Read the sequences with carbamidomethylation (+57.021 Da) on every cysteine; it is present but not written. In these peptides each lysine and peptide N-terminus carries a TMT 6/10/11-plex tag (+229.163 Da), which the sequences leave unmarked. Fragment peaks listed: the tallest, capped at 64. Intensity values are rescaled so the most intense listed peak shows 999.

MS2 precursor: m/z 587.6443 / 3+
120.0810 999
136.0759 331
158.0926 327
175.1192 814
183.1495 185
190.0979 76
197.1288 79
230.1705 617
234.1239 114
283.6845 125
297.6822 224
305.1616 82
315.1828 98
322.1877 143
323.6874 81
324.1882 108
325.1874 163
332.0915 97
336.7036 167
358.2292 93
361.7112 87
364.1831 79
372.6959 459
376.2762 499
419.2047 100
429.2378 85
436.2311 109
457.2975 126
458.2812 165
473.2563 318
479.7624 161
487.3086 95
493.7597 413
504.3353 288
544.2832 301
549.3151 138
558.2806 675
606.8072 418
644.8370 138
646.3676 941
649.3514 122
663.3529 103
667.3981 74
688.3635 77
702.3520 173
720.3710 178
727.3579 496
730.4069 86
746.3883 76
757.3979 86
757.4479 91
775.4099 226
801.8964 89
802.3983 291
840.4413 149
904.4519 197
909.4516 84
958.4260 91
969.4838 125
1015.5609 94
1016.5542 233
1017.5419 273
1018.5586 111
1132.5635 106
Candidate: QDRDLEEPINFR (0.99)
PTMs: only the fixed ones; Elemental formula: C73[13C]4H122N21[15N]O25; Calculated mass: 1759.9056 Da; Error: +3.1 ppm; Cleavages seen: 11 of 11; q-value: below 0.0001; From protein: Interleukin-1 receptor accessory protein (Il1rap, Q61730); Protein positions: 75-86; Neutral mass: 1759.911 Da
Peak labels: 120.0810 immonium F | 158.0926 y1-NH3 | 175.1192 y1 | 230.1705 intact tag | 305.1616 y2-NH3 | 315.1828 b3^2 | 322.1877 y2 | 323.6874 y5^2 | 325.1874 PIN internal | 358.2292 b1 | 364.1831 b4-NH3^2 | 372.6959 b4^2 | 419.2047 y3-NH3 | 429.2378 b5^2 | 436.2311 y3 | 473.2563 b2 | 493.7597 b6^2 | 549.3151 y4 | 558.2806 b7^2 | 606.8072 b8^2 | 644.8370 y10^2 | 646.3676 y5 | 663.3529 b9^2 | 702.3520 y11^2 | 720.3710 b10^2 | 727.3579 b4-NH3 | 757.3979 y6-H2O | 775.4099 y6 | 840.4413 b5-NH3 | 904.4519 y7 | 969.4838 b6-NH3 | 1017.5419 y8 | 1132.5635 y9

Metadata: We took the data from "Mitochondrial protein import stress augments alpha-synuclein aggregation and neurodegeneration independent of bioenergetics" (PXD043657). The biological material was derived from Mus musculus. Conditions of this sample: material: spinal cord, Triton X-100 insoluble fraction; extract: 0.5% Triton X-100 insoluble fraction. Cleaved with trypsin. Acquisition was done on Orbitrap Fusion Lumos.